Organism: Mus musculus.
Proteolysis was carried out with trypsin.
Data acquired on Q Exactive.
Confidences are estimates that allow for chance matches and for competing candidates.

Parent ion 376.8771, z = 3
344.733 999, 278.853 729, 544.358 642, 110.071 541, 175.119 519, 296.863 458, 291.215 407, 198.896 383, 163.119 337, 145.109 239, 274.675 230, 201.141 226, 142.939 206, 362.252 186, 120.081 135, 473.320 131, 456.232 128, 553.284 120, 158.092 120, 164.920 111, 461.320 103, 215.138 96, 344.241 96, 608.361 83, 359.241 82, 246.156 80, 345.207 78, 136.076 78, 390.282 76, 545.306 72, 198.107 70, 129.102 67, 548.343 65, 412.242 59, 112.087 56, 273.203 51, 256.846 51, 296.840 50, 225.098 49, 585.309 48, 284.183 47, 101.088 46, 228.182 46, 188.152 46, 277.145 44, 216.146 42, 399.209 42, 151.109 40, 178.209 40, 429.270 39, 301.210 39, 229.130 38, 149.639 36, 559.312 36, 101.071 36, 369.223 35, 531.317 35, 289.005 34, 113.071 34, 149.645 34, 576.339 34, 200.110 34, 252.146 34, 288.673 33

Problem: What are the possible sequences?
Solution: [+144.1021]-RQFPGSHR - high

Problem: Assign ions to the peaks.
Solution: y1 (175.119) | y3 (399.209) | y3++ (200.110) | y4 (456.232) | y5 (553.284) | y5++ (277.145) | b1 (301.210) | b1++ (151.109) | b2 (429.270) | b2++ (215.138) | b3 (576.339) | b3++ (288.673) | y1-NH3 (158.092) | b2-NH3 (412.242) | b3-NH3 (559.312) | a3 (548.343) | immonium Q (101.071) | immonium H (110.071) | immonium R-NH3 (112.087) | immonium F (120.081) | whole tag (145.109)

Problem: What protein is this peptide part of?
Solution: ER membrane protein complex subunit 2 (Emc2, Q9CRD2), residues 81 to 88.

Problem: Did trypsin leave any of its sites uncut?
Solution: The number of missed sites is 1: after R1.